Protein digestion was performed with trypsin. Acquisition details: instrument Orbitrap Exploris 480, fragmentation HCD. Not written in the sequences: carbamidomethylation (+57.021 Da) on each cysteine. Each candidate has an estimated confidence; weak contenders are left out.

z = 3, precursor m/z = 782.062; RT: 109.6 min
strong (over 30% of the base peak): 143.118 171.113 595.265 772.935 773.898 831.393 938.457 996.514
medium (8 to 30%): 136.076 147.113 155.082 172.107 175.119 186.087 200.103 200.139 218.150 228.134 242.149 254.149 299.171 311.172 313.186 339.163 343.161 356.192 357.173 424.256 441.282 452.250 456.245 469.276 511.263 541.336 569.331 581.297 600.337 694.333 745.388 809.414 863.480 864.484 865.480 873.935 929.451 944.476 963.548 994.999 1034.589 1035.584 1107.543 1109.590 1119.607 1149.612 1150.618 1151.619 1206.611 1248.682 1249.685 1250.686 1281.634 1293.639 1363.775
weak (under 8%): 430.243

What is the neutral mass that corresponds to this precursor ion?
2343.164 Da, the result of (m/z minus 1.00728) times 3.

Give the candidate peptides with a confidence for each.
GLANIEEAGPVSVYLHVPYCR
Est. probability: 0.99
Close rivals: n/a

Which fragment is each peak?
136.076 Imm-Y; 143.118 a2; 155.082 GP internal; 171.113 b2; 175.119 y1; 186.087 AN internal; 200.139 NI-CO internal; 228.134 NI internal; 242.149 b3; 254.149 GPV internal; 299.171 LAN internal; 339.163 b4-NH3; 356.192 b4; 441.282 a5; 452.250 b5-NH3; 469.276 b5; 581.297 b6-NH3; 595.265 y4; 694.333 y5; 745.388 y12²⁺; 773.898 y13²⁺; 809.414 y14²⁺; 831.393 y6; 873.935 y15²⁺; 929.451 y16-H2O²⁺; 938.457 y16²⁺; 944.476 y7; 994.999 y17²⁺; 996.514 b19-H2O²⁺; 1107.543 y8; 1206.611 y9; 1293.639 y10

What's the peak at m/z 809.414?
For m/z 809.414, the assignment is y14²⁺: the last 14 residues (AGPVSVYLHVPYCR), charge 2+.

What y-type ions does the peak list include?
y1, y4, y5, y6, y7, y8, y9, y10, y12, y13, y14, y15, y16 and y17.

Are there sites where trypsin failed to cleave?
There are none.

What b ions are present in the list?
b2, b3, b4 and b5.